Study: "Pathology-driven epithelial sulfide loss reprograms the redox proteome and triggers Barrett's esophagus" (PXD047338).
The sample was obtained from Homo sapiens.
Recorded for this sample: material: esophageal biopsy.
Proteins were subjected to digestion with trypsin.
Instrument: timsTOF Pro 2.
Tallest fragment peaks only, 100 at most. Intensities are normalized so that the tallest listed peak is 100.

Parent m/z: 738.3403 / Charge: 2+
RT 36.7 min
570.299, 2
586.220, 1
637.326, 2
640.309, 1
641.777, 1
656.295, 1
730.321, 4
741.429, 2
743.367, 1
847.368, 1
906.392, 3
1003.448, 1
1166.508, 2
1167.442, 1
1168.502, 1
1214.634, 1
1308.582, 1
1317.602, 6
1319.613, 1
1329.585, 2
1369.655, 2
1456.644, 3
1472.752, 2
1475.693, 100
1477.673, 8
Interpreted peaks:
y4: 570.299
y10: 1317.602
b6: 656.295
b8 +YS: 906.392
b9 +P: 1003.448
b10 +Y: 1166.508
b11 +Y: 1329.585
y5-17: 640.309
Best match: ASPERDYSPYYK - 0.90
Mods: none; Formula: C67H94N16O22; Theoretical neutral mass: 1474.6729 Da; Explained intensity: 12%; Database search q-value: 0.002; Organism: Homo sapiens; Measured neutral mass: 1474.666 Da